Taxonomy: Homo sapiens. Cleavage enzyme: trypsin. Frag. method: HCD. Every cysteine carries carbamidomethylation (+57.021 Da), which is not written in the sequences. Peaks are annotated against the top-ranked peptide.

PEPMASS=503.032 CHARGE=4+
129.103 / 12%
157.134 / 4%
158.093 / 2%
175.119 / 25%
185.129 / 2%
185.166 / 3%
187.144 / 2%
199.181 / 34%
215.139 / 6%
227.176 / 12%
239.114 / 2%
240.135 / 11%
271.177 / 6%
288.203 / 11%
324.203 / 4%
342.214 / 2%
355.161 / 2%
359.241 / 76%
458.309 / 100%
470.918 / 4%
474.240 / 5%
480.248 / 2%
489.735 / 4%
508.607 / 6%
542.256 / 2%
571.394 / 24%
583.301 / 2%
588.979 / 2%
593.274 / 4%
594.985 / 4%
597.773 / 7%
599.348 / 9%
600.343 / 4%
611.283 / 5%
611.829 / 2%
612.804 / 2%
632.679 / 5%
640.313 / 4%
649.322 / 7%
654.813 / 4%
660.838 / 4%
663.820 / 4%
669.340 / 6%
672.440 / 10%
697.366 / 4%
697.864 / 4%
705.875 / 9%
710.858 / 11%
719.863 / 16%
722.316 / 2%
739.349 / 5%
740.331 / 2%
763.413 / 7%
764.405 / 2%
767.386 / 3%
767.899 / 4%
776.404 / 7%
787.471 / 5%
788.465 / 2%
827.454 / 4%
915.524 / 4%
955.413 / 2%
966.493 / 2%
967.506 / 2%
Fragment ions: [(157.134, "int(AL-CO)"), (158.093, "y1-NH3"), (175.119, "y1"), (185.129, "int(AL)"), (187.144, "int(TL-CO)"), (199.181, "a2"), (215.139, "int(TL)"), (227.176, "b2"), (239.114, "int(TH)"), (271.177, "y2-NH3"), (288.203, "y2"), (342.214, "y3-NH3"), (359.241, "y3"), (458.309, "y4"), (480.248, "b12 3+"), (571.394, "y5"), (594.985, "y15 3+"), (599.348, "b5"), (611.829, "b10 2+"), (632.679, "y16 3+"), (669.340, "b11 2+"), (672.440, "y6"), (710.858, "b12-H2O 2+"), (719.863, "b12 2+"), (763.413, "y13 2+"), (767.899, "b13-NH3 2+"), (776.404, "b13 2+"), (787.471, "y7"), (827.454, "y14 2+"), (915.524, "y8"), (966.493, "b8")]
Top hit: LLEKDTHEKQDTLVALR, probability 99%
Bonds covered: 14 of 16; Protein match: RUN and FYVE domain-containing protein 1 (RUFY1, Q96T51); Residues: 437-453; Protein's organism: Homo sapiens; Neutral mass: 2008.099 Da; Order taken from the database: T6-E8